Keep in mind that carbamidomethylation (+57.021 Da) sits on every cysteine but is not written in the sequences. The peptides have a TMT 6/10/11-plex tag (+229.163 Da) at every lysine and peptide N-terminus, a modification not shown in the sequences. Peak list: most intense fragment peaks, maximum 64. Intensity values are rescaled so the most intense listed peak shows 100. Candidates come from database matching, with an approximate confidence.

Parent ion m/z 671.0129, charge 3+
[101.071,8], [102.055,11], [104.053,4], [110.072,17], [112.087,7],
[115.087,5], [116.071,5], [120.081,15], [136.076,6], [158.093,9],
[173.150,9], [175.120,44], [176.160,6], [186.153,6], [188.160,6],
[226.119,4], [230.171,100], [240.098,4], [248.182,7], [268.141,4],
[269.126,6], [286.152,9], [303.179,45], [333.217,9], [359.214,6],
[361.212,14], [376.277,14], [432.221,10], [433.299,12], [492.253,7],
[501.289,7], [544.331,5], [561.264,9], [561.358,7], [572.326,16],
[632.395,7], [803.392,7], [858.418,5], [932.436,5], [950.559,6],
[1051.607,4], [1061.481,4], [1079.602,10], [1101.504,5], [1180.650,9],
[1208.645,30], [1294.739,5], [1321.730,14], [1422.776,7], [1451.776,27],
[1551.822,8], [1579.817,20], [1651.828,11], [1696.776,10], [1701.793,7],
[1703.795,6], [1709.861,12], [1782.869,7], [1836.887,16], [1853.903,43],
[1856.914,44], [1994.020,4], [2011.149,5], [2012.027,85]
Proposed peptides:
#1 MMTKEELEEEQR [0.99]
Molecular formula: C78[13C]8H145N19[15N]2O29S2 | Intensity explained: 46% | Neutral mass: 2010.017 Da | Order not fixed by the main ion series: T3-K4
Fragment annotation: 101.071 -> imm(Q) | 102.055 -> imm(E) | 104.053 -> imm(M) | 112.087 -> imm(R-NH3) | 158.093 -> y1-NH3 | 175.120 -> y1 | 230.171 -> whole tag | 286.152 -> y2-NH3 | 303.179 -> y2 | 333.217 -> a1 | 361.212 -> b1 | 432.221 -> y3 | 492.253 -> b2 | 561.264 -> y4 | 803.392 -> y6 | 932.436 -> y7 | 950.559 -> b4 | 1051.607 -> a5 | 1061.481 -> y8 | 1079.602 -> b5 | 1180.650 -> a6 | 1208.645 -> b6 | 1321.730 -> b7 | 1551.822 -> a9 | 1579.817 -> b9

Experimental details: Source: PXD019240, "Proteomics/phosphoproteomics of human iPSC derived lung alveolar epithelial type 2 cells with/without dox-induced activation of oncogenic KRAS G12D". The sample analysed here came from Homo sapiens. The sample: strain: iPSC line with NKX2-1 GFP and SFTPC tdTomato reporters; material: iPSC-derived alveolar epithelial type 2 cells; genotype: doxycycline-inducible KRAS G12D in AAVS1; extract: whole proteome; tmt mix: doxycycline vs vehicle. Peptides were produced with trypsin as the protease. Acquisition instrument: Q Exactive HF-X. Note that fragments of known charge are reported as if singly charged.